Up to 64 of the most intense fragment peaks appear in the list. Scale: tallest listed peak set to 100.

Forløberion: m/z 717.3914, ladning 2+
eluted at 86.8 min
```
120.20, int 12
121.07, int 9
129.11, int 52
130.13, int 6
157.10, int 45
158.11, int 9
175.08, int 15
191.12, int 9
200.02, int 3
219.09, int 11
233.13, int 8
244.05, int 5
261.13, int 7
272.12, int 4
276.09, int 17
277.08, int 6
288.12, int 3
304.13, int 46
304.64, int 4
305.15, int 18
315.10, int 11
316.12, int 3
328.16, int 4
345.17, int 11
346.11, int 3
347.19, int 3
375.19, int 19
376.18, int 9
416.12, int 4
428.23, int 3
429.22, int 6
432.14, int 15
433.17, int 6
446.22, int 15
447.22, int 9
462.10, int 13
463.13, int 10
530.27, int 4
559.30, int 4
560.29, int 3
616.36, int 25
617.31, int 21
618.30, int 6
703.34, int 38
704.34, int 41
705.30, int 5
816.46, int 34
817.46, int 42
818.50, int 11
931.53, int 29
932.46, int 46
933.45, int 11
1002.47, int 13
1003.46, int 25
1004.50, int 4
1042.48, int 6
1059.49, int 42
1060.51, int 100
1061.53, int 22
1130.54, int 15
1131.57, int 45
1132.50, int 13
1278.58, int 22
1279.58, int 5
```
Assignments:
* 175.08 = y1
* 288.12 = y2
* 345.17 = y3
* 446.22 = y4
* 559.30 = y5
* 616.36 = y6
* 703.34 = y7
* 816.46 = y8
* 931.53 = y9
* 1002.47 = y10
* 1059.49 = y11
* 530.27 = y11^2+
* 1130.54 = y12
* 157.10 = b1
* 304.13 = b2
* 375.19 = b3
* 432.14 = b4
* 328.16 = y3-NH3
* 428.23 = y4-H2O
* 429.22 = y4-NH3
* 1042.48 = y11-NH3
* 129.11 = a1
* 276.09 = a2
* 120.20 = Imm-F
Candidate peptides:
* (carb)-IFAGADLSGITGIR [90%]
Formula: C63H104N18O20
Calculated mass: 1432.7674 Da
Precursor mass error: +0.6 ppm
Share of listed intensity explained: 44%
Order not fixed by the main ion series: none

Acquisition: The protease here was trypsin. Fragmentation method: HCD. MS2 resolution: low (0.5 m/z tolerance).